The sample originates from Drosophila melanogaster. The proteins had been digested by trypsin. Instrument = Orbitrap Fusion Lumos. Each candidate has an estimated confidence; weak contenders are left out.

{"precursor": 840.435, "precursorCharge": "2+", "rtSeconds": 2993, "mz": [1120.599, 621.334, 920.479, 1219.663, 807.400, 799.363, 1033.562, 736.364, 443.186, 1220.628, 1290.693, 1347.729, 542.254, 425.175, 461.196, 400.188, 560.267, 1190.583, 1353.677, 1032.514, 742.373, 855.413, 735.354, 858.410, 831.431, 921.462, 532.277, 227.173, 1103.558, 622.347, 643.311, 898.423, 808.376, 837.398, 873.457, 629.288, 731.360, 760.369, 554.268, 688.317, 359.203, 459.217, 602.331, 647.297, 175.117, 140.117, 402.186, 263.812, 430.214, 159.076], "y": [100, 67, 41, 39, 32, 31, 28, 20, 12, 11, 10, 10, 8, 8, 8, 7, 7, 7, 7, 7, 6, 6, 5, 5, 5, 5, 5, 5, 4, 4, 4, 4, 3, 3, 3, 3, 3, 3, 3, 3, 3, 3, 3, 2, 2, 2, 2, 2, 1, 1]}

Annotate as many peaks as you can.
* 159.076 = b2
* 175.117 = y1
* 227.173 = internal LL
* 443.186 = b6-H2O
* 461.196 = b6
* 542.254 = b7-H2O
* 560.267 = b7
* 621.334 = y5
* 629.288 = b8-H2O
* 647.297 = b8
* 736.364 = y6
* 742.373 = b9-H2O
* 760.369 = b9
* 807.400 = y7
* 831.431 = p-H2O²⁺
* 873.457 = b10
* 920.479 = y8
* 1033.562 = y9
* 1103.558 = y10-NH3
* 1120.599 = y10
* 1219.663 = y11
* 1290.693 = y12
* 1347.729 = y13

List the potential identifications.
* TGSSGAVSLLADPSYVR - 99%

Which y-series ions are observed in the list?
y1, y5, y6, y7, y8, y9, y10, y11, y12 and y13.

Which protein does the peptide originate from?
Branched-chain-amino-acid aminotransferase (Bcat, Q9VYD5), residues 253 to 269.